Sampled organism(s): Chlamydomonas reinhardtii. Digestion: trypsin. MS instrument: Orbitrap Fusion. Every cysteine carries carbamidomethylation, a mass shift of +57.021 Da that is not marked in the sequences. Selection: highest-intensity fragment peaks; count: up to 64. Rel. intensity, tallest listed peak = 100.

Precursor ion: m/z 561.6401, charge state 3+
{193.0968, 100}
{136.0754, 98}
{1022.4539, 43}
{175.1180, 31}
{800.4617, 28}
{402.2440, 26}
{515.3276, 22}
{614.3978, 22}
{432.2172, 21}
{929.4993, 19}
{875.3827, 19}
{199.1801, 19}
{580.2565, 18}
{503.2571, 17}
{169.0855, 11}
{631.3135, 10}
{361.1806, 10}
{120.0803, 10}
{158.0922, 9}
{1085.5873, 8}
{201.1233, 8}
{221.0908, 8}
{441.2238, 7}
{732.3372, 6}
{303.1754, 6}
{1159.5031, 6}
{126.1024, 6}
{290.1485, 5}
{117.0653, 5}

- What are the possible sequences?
  LIADNAGVEGEVIVQR
How sure: high, 99%

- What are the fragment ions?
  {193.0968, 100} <unassigned>
{136.0754, 98} <unassigned>
{1022.4539, 43} <unassigned>
{175.1180, 31} <y(1)>
{800.4617, 28} <y(7)>
{402.2440, 26} <y(3)>
{515.3276, 22} <y(4)>
{614.3978, 22} <y(5)>
{432.2172, 21} <unassigned>
{929.4993, 19} <y(8)>
{875.3827, 19} <unassigned>
{199.1801, 19} <a(2)>
{580.2565, 18} <unassigned>
{503.2571, 17} <unassigned>
{169.0855, 11} <unassigned>
{631.3135, 10} <unassigned>
{361.1806, 10} <unassigned>
{120.0803, 10} <unassigned>
{158.0922, 9} <y(1)-NH3>
{1085.5873, 8} <y(10)>
{201.1233, 8} <unassigned>
{221.0908, 8} <unassigned>
{441.2238, 7} <unassigned>
{732.3372, 6} <unassigned>
{303.1754, 6} <y(2)>
{1159.5031, 6} <unassigned>
{126.1024, 6} <unassigned>
{290.1485, 5} <unassigned>
{117.0653, 5} <unassigned>

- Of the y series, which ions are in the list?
  y1, y2, y3, y4, y5, y7, y8 and y10.

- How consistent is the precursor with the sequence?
  -0.8 ppm, based on a calculated m/z of 561.6406.

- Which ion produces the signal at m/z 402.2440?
  Ion y(3) is the peak at m/z 402.2440: the last 3 residues (VQR), charge 1+.